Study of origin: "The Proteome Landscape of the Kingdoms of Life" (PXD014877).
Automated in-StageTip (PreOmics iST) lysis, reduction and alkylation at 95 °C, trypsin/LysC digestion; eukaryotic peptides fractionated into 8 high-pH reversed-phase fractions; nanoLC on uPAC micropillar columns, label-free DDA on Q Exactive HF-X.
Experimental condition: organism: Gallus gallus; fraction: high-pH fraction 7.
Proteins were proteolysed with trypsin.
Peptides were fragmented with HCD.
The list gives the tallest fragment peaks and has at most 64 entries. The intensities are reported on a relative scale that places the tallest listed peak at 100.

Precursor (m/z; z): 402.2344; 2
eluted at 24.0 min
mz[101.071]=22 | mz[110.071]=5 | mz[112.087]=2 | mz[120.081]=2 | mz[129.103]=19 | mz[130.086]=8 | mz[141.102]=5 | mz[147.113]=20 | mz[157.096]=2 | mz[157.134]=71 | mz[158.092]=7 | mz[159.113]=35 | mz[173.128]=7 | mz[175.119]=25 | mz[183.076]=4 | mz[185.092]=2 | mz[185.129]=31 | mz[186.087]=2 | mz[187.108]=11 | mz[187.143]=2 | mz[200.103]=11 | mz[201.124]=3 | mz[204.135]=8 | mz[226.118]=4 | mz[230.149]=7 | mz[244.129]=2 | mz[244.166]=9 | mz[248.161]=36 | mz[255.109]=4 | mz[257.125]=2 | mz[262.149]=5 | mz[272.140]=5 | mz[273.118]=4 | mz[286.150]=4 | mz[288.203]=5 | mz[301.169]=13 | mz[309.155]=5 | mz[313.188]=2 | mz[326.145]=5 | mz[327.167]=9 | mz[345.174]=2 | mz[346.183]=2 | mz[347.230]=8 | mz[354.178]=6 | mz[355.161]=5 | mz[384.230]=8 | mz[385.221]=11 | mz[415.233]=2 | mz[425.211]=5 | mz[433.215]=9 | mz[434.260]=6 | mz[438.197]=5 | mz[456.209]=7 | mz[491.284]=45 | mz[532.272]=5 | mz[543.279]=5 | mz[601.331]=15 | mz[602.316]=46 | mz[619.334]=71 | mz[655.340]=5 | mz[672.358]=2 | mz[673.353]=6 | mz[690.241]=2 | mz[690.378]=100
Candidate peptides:
  IAQGSVTK, probability 99%
Chemical formula: C34H62N10O12; Theoretical neutral mass: 802.4549 Da; Precursor error: -0.8 ppm; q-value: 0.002; Residues whose order the peaks leave open: none
Annotated peaks:
| m/z | ion |
|---|---|
| 147.113 | y1 +K |
| 248.161 | y2 +T |
| 347.230 | y3 +V |
| 434.260 | y4 +S |
| 491.284 | y5 +G |
| 690.378 | y7 +AQ |
| 185.129 | b2 +IA |
| 313.188 | b3 +Q |
| 129.103 | y1-H2O |
| 130.086 | y1-NH3 |
| 230.149 | y2-H2O |
| 601.331 | y6-H2O |
| 602.316 | y6-NH3 |
| 301.169 | y6-H2O²⁺ |
| 673.353 | y7-NH3 |
| 157.134 | a2 |
| 158.092 | internal QG-CO |
| 159.113 | internal SV-CO |
| 173.128 | internal VT-CO |
| 186.087 | internal QG |
| 187.108 | internal SV |
| 200.103 | internal AQ |
| 201.124 | internal VT |
| 226.118 | internal GSV-H2O |
| 244.129 | internal GSV |
| 255.109 | internal QGS-H2O |
| 257.125 | internal AQG |
| 273.118 | internal QGS |
| 101.071 | immonium Q |